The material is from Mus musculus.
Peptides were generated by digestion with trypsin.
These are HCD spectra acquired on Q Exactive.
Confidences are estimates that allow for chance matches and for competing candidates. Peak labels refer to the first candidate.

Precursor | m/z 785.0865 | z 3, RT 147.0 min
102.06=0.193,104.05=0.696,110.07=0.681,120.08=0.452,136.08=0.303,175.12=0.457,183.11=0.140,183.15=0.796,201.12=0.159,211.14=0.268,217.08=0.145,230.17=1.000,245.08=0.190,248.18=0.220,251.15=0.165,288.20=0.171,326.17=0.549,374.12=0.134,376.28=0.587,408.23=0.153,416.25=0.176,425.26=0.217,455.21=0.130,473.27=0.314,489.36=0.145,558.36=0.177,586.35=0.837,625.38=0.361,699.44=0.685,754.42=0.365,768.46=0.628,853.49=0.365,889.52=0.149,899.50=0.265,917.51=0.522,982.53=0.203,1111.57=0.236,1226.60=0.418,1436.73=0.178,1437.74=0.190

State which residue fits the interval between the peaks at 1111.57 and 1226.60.
The match is aspartate (D): gap 115.03, residue mass 115.03.

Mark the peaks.
immonium E at 102.06, immonium M at 104.05, immonium H at 110.07, y1 at 175.12, internal-LS-H2O at 183.11, internal-PI-CO at 183.15, internal-LS at 201.12, internal-PI at 211.14, internal-ES at 217.08, cleaved tag at 230.17, internal-DE at 245.08, internal-LH at 251.15, y2 at 288.20, internal-PID at 326.17, internal-DEE at 374.12, y3-NH3 at 408.23, b1 at 416.25, y3 at 425.26, internal-PIDE at 455.21, b2 at 473.27, a3 at 558.36, b3 at 586.35, y5 at 625.38, b4 at 699.44, y6 at 754.42, b5-H2O at 768.46, y7 at 853.49, a6 at 889.52, b6-H2O at 899.50, b6 at 917.51, y8 at 982.53, y9 at 1111.57, y10 at 1226.60, y12 at 1436.73, y12+i at 1437.74

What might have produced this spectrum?
[+229.1629]-WGLLSMPIDEEVESLHLR, probability 0.99

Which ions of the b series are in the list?
b1, b2, b3, b4 and b6.

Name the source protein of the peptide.
DnaJ heat shock protein family (Hsp40) member C13 (Dnajc13, D4AFX7), residues 343 to 360.

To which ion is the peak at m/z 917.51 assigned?
m/z 917.51 = b6; the first 6 residues (WGLLSM), charge 1+.